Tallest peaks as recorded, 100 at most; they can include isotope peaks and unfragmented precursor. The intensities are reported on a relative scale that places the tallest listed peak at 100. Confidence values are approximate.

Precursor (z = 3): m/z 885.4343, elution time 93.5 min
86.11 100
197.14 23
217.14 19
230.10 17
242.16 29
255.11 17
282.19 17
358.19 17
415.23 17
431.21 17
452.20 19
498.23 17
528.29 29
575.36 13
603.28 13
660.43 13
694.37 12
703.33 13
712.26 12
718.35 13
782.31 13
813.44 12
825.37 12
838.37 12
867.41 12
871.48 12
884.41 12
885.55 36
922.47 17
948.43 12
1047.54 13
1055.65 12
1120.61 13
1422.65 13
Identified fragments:
* 86.11 = immonium L/I
* 217.14 = b2
* 415.23 = b4
* 603.28 = y5-H2O
* 703.33 = y12-NH3++ or y12-H2O++
* 712.26 = y12++
* 813.44 = y21+++
* 825.37 = y7
* 867.41 = b15++
* 922.47 = y8
* 1120.61 = y19++
* 1422.65 = y12
Ranking:
1. DTTPEATEKVC(cam)QKMLPGFGELM(ox)R [fairly confident, 90%]
Modifications: carbamidomethylation on C11 and oxidation on M22
Calculated monoisotopic mass: 2653.2550 Da
Share of listed intensity explained: 40%
Protein match: Molybdopterin adenylyltransferase (CV728_04620, A0A518YFH6)
Protein positions: 82-104
Order not shown by the fragments: D1-T2, T3-P4, E5-C11, Q12-L15, G17-R23

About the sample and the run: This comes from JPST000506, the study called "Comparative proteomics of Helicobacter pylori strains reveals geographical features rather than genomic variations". Sample conditions: organism: Helicobacter pylori. Cleavage enzyme: trypsin. Low-resolution MS/MS; allow 0.5 m/z on fragment masses.